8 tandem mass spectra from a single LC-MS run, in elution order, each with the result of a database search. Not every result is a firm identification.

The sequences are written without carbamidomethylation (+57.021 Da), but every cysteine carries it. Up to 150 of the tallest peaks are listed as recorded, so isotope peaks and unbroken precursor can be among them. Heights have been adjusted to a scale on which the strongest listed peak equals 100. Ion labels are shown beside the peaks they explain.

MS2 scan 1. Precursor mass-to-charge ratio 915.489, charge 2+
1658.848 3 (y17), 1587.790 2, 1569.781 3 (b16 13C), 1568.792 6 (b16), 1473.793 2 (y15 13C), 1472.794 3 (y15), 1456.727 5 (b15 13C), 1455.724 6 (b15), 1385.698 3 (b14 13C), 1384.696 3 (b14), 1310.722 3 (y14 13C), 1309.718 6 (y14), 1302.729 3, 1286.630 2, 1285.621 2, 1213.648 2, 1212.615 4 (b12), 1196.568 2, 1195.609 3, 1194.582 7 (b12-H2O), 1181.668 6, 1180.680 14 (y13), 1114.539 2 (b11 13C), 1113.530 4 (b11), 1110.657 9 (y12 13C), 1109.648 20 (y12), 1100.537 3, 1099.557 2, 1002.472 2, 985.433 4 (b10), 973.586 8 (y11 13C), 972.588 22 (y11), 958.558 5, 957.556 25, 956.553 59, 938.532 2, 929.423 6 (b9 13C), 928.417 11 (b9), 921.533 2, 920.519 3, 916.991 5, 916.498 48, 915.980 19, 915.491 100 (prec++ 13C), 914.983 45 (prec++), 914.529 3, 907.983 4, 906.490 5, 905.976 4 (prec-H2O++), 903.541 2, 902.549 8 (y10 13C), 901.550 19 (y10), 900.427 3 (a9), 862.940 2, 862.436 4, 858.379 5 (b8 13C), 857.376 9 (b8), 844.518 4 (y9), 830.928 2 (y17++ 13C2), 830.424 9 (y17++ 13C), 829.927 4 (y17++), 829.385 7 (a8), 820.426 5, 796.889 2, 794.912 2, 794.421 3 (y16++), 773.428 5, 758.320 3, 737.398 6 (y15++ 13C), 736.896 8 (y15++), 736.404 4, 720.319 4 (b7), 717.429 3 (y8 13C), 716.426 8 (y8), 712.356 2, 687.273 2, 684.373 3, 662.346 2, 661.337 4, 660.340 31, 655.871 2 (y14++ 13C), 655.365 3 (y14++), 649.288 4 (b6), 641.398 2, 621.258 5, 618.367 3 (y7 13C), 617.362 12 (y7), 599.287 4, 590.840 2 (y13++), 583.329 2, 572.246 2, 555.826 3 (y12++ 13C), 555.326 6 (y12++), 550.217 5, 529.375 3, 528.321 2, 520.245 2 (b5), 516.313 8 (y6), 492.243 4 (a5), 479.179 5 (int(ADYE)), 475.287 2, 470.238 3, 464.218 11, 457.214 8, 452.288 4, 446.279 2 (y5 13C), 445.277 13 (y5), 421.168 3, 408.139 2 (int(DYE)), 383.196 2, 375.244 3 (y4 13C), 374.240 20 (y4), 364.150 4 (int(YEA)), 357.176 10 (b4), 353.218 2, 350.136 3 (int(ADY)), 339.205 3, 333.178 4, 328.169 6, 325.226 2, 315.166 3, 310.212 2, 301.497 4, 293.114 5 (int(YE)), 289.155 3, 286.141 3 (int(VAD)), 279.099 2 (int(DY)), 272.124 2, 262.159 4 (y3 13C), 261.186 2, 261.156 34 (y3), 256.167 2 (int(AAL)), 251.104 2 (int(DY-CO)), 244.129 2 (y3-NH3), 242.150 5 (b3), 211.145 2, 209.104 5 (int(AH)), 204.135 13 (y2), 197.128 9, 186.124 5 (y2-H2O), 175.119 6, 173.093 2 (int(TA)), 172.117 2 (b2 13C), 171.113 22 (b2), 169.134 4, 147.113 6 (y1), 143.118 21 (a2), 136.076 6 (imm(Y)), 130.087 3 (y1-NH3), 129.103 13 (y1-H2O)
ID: AVADYEAHAGKVTAALGGK selected as M+1 (almost certain, 99%)

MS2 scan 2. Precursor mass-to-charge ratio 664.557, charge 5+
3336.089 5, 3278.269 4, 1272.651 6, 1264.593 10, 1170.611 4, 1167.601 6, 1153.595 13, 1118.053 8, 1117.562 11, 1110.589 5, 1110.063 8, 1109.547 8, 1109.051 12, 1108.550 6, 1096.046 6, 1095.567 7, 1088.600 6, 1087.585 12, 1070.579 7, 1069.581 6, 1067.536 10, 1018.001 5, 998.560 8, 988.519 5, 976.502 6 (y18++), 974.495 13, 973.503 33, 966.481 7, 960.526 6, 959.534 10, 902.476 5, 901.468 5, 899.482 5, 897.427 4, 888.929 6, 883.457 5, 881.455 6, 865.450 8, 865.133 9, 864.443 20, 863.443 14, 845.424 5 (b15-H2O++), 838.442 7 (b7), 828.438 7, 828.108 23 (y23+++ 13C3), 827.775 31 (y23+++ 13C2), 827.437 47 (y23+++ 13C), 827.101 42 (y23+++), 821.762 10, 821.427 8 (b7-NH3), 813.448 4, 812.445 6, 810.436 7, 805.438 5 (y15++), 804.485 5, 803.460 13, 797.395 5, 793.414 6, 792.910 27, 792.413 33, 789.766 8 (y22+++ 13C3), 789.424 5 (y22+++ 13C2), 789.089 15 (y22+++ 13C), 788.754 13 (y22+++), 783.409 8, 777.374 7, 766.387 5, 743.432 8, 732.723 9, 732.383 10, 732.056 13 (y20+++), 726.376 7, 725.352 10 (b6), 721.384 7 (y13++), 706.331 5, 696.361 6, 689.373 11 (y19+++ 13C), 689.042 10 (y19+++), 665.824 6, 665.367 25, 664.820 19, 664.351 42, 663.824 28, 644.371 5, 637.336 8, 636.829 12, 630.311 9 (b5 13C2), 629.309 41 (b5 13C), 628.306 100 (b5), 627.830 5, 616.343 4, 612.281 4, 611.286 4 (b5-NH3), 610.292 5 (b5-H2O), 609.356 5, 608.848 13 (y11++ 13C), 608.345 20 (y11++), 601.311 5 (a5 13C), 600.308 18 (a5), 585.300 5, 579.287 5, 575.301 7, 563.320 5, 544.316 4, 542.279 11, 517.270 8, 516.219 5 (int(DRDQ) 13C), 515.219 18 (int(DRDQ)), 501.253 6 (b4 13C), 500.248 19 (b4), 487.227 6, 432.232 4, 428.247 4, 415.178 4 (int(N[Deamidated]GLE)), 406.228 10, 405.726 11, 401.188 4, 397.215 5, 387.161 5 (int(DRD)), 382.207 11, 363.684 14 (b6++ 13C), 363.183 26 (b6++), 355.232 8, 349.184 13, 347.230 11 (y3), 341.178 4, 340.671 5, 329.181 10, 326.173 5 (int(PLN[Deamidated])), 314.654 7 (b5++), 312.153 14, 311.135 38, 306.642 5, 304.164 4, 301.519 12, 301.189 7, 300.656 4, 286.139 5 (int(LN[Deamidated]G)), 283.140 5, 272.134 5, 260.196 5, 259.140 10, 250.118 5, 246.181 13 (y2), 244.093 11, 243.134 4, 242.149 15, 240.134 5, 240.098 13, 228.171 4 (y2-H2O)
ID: IDRDQPLN[Deamidated]GLELGERPAPEARPGWTTVTVK selected as M+2 (about even, 50%); or IDRDQPLNGLELGERPAPEARPGWTTVTVK selected as M+3 (about even, 40%)
The 1 Da shift has two readings: isotope or deamidation.

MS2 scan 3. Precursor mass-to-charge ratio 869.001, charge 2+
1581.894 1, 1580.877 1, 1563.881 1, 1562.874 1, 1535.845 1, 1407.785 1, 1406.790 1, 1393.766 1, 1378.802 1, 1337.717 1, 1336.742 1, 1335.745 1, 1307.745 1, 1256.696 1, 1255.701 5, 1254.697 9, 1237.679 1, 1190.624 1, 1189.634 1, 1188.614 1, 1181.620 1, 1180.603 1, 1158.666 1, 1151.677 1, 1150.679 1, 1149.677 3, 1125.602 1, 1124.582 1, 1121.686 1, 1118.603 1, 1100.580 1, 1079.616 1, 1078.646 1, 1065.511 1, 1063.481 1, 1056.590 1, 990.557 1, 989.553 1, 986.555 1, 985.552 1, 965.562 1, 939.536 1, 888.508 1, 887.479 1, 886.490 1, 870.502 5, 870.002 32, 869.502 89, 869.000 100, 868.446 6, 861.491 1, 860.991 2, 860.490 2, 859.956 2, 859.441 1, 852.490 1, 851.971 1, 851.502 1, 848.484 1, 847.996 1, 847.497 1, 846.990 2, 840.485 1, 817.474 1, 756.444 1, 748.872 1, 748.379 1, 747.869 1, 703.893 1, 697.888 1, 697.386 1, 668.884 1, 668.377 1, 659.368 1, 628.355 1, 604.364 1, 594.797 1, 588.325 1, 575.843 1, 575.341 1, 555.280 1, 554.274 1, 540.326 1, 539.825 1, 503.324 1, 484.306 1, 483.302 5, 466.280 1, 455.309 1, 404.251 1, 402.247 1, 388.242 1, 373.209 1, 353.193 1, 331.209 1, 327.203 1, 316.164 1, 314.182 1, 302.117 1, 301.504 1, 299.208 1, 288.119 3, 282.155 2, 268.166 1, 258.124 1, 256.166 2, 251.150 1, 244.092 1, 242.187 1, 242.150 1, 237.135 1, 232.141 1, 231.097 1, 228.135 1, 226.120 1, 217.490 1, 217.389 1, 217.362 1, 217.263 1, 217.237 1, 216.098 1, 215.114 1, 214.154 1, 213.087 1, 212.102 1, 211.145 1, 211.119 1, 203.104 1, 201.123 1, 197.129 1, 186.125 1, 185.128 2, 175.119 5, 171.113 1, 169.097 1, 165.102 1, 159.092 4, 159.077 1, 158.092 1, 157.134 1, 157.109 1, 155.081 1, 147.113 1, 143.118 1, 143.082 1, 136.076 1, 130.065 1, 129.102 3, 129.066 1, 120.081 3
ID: no peptide assigned

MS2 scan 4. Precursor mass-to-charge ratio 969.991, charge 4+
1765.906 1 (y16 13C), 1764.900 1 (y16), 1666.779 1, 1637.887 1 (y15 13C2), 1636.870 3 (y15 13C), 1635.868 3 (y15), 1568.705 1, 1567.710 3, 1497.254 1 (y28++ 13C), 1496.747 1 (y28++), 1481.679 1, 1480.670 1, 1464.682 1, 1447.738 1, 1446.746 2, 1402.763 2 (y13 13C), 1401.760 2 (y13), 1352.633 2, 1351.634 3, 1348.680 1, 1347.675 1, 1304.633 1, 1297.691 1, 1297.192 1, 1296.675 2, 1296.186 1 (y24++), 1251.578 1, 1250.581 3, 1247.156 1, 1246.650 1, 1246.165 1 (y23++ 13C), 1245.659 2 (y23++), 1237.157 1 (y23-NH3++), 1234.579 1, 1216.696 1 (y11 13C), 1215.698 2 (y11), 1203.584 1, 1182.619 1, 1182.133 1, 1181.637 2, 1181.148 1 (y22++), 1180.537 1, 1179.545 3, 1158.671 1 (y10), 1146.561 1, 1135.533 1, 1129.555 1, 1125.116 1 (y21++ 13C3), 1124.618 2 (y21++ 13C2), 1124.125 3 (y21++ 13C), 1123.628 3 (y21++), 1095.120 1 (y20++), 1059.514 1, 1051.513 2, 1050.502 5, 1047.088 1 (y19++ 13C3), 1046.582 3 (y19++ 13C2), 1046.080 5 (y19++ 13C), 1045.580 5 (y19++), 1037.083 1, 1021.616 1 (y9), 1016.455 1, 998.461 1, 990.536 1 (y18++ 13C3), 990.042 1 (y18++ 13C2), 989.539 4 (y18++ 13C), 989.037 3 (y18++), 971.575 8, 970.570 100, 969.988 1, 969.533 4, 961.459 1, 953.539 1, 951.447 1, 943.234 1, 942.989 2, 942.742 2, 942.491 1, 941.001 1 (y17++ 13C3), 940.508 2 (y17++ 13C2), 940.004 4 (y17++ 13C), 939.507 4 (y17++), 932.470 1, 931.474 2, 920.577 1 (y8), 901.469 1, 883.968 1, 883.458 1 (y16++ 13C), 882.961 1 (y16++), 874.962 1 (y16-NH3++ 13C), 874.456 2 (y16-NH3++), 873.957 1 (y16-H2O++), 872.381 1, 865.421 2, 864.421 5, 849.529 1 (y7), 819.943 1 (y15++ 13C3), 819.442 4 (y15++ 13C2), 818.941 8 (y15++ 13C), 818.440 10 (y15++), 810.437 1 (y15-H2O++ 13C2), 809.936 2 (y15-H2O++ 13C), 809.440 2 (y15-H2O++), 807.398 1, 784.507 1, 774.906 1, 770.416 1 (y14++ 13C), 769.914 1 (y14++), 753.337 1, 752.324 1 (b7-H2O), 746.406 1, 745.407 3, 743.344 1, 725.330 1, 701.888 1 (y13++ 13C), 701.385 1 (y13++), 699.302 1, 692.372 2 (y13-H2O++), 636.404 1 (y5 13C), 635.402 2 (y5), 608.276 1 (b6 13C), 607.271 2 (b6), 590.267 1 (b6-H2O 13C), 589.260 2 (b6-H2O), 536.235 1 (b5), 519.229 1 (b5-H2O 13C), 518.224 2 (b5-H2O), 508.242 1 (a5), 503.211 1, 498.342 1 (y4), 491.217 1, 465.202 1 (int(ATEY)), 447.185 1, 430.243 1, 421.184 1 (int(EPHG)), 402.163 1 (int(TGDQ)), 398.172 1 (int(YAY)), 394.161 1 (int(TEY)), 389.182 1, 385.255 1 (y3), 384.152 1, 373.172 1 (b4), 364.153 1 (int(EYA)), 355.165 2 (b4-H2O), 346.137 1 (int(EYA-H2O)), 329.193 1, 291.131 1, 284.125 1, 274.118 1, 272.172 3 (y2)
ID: AATEYAYLTGDQTEDGVLVLEPHGEGHTATIHLLPR selected as M+2 (almost certain, 98%)

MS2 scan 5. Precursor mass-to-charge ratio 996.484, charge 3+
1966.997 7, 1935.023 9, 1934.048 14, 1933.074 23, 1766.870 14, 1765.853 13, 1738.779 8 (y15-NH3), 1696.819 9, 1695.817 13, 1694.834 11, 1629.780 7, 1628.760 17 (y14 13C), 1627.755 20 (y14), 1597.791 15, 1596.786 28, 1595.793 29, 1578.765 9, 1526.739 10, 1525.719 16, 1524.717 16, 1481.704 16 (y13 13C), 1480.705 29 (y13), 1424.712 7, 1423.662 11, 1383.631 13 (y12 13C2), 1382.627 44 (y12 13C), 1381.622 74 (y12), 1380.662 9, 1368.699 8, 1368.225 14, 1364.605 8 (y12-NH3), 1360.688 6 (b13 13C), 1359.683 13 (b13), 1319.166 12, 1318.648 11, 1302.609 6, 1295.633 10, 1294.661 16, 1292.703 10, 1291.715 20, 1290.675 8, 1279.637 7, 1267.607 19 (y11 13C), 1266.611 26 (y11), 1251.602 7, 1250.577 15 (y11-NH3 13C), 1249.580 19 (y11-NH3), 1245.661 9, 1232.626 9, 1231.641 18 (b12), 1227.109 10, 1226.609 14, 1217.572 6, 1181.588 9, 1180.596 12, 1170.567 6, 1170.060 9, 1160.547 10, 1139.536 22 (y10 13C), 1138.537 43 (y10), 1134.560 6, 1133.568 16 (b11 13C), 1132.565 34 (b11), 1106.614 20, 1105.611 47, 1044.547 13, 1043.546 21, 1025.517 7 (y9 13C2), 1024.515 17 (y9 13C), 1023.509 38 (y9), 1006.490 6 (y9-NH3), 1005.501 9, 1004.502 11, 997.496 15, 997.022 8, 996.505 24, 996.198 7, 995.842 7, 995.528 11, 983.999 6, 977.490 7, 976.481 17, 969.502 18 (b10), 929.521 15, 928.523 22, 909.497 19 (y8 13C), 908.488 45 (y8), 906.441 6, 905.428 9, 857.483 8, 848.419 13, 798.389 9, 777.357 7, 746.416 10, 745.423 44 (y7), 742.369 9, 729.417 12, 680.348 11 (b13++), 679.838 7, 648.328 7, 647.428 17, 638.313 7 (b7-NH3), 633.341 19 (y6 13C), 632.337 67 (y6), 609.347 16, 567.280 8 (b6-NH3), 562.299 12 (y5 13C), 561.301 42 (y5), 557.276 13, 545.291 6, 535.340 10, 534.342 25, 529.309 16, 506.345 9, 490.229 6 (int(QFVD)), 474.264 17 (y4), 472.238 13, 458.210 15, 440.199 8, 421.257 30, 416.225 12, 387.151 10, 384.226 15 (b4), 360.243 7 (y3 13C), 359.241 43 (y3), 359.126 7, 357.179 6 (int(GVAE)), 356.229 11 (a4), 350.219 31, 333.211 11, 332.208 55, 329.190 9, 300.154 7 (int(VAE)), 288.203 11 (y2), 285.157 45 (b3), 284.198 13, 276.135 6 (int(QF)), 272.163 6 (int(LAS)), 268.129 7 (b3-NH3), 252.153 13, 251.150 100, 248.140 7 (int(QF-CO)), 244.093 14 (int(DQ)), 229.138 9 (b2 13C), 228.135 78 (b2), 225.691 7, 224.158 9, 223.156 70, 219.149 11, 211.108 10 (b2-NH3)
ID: NIGVAEAKGEYVQFVDQDDYLASDALR selected as M+1 (more likely than not, 80%); or NIGVAEAKGEYVQ[Deamidated]FVDQDDYLASDALR (less likely, 5%)
The 1 Da shift has two readings: isotope or deamidation.

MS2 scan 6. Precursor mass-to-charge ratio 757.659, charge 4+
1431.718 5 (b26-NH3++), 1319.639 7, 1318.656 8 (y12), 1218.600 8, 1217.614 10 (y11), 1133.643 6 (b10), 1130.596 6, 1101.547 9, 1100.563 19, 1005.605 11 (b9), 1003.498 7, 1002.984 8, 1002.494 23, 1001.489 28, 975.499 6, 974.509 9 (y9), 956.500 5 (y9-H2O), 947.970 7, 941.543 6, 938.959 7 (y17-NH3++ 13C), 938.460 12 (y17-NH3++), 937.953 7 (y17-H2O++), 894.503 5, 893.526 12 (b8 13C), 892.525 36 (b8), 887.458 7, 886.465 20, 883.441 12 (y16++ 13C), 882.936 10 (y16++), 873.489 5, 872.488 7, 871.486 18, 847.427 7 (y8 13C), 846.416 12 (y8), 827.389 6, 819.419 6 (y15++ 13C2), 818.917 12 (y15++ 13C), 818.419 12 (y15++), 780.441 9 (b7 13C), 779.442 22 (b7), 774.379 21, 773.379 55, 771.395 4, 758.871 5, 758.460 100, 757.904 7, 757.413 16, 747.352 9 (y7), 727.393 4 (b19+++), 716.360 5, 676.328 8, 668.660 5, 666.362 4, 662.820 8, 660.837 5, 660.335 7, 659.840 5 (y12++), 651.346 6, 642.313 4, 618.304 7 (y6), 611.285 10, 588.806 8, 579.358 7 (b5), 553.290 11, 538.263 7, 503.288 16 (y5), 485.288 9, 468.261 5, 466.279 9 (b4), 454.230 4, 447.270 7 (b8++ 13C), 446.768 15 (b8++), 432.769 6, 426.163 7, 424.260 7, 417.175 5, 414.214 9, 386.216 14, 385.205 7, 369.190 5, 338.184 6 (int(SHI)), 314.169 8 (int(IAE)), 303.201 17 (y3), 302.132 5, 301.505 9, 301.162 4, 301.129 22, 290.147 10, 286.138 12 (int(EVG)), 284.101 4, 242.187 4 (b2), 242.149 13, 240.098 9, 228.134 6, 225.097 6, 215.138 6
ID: IKSHIAEILQQEGFITGWKVEDAEVGK selected as M+2 (almost certain, 98%)

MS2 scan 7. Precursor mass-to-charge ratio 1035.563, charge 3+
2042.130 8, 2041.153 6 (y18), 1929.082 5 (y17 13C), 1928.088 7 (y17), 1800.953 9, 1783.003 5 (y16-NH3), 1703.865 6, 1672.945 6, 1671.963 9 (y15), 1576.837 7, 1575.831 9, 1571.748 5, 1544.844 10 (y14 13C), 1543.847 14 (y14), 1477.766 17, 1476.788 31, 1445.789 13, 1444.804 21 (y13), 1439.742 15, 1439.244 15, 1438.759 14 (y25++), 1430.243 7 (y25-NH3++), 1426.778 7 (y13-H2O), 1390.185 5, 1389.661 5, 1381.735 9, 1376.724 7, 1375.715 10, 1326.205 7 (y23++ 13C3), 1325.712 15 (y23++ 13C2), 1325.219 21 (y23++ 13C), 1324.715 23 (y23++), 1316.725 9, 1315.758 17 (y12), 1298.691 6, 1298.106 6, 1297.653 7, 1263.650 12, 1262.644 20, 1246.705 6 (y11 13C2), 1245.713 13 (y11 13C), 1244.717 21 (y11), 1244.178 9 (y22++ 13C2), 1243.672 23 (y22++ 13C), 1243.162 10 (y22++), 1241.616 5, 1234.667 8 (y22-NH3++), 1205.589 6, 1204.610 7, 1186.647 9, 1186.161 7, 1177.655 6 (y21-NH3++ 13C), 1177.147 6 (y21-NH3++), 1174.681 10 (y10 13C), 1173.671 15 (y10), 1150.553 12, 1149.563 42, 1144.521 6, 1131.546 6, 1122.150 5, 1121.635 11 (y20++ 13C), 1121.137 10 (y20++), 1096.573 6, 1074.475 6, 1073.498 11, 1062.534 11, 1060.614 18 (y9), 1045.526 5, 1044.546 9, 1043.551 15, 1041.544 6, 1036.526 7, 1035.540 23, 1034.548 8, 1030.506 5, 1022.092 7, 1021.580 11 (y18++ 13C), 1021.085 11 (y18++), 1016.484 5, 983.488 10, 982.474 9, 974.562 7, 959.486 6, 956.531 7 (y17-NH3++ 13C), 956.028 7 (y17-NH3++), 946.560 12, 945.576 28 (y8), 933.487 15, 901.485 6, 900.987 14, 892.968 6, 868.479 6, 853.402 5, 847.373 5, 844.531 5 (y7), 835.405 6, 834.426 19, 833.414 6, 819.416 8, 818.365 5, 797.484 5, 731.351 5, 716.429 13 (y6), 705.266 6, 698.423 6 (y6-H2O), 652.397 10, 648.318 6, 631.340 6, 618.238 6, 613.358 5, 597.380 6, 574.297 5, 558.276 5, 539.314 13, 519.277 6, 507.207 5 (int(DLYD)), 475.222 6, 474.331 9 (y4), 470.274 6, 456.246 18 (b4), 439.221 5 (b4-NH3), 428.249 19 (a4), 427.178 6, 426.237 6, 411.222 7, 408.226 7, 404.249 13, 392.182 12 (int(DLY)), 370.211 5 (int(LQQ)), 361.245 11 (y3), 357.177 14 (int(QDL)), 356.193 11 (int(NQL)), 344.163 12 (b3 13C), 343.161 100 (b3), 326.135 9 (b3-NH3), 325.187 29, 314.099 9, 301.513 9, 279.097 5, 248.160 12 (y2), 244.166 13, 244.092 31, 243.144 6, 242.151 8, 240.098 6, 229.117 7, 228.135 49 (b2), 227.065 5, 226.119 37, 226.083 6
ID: VQDLYDESILQQKVEAALDTKNQLLTK selected as M+1 (almost certain, 99%)

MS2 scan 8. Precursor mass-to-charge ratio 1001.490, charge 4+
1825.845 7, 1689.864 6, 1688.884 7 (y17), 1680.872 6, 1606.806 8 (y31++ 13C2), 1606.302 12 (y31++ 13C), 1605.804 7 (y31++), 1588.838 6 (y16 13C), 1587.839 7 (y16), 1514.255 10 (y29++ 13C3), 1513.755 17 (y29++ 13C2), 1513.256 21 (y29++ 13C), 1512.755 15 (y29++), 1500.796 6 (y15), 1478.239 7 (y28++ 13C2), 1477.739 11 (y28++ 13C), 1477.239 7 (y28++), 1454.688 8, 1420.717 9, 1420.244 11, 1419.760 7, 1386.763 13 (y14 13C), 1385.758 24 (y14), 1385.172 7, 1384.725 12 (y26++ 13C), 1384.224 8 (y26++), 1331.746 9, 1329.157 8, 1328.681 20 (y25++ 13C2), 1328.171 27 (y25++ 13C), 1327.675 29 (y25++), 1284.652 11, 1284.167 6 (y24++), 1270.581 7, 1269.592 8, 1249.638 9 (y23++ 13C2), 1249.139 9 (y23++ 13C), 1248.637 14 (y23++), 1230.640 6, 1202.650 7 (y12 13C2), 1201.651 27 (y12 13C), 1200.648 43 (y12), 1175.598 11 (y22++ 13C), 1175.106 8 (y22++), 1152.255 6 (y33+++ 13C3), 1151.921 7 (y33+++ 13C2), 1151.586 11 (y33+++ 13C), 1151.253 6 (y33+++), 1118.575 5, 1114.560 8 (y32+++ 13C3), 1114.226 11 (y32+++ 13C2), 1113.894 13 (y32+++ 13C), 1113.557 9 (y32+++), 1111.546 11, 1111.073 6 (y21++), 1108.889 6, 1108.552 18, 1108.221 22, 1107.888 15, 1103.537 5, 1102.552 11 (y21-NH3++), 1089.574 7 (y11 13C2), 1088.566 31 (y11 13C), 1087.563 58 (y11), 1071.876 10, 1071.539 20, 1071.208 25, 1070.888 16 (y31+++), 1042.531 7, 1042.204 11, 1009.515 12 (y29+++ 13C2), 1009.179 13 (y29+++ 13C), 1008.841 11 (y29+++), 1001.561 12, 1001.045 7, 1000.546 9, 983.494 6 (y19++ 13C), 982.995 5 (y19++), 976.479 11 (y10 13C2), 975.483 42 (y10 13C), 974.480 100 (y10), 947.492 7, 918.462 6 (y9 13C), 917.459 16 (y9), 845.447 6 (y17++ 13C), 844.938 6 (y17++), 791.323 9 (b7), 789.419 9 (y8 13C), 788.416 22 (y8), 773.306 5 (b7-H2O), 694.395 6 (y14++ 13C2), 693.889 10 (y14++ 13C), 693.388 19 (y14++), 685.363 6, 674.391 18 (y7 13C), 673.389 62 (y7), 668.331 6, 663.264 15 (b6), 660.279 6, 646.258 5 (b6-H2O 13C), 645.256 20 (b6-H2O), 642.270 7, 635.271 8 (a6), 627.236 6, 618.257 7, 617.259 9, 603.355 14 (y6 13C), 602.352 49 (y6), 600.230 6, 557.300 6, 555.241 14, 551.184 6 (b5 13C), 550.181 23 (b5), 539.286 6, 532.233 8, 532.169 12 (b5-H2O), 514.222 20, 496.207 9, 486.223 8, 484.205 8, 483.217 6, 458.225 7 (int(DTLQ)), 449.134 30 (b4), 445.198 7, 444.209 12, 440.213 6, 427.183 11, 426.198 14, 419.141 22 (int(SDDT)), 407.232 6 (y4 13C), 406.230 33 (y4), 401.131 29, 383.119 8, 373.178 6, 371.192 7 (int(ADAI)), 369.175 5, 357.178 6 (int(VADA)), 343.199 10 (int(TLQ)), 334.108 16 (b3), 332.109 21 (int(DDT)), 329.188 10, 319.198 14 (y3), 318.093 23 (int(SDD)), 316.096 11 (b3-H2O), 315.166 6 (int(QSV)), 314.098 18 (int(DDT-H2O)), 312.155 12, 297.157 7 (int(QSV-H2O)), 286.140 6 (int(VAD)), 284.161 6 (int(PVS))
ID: MSDDTLQSVADAISAFKQQFETSDGKLLGEDAPVSTAK selected as M+2 (highly likely, 95%)

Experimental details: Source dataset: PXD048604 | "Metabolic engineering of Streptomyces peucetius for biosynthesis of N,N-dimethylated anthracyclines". The sample is from Streptomyces peucetius subsp. caesius. Protease for the digest: trypsin. Precursors were fragmented using HCD; instrument: Q Exactive HF.